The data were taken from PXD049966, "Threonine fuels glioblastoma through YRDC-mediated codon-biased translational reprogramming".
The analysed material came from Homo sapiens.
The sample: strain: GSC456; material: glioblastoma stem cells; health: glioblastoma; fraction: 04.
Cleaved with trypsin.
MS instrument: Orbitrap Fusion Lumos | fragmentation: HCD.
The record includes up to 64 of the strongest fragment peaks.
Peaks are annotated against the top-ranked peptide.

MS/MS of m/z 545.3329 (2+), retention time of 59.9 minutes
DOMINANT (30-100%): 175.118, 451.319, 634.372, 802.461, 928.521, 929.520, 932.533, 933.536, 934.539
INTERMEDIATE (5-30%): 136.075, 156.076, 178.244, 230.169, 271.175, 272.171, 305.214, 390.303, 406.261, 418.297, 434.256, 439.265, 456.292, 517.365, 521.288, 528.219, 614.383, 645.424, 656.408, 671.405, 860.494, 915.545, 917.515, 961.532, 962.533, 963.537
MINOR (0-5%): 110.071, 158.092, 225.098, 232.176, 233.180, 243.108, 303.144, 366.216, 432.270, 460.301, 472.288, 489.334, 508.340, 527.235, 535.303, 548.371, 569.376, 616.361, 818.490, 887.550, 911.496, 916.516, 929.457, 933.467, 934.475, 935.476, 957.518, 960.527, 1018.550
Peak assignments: 158.092 [y1-NH3]; 175.118 [y1]; 271.175 [y2-NH3]; 305.214 [intact tag]; 406.261 [a1]; 434.256 [b1]; 439.265 [y4-NH3]; 456.292 [y4]; 521.288 [b2]; 569.376 [y5]; 616.361 [b3-H2O]; 634.372 [b3]; 656.408 [y6]; 802.461 [b5]; 887.550 [a6]; 915.545 [b6]
Candidate: (+304.21)-ESLPALR
Match confidence: 95%
Error: -0.2 ppm
Share of listed intensity explained: 26%
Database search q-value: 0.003
Source protein: Dynamin-2 (DNM2, P50570)
Position in protein: 291-297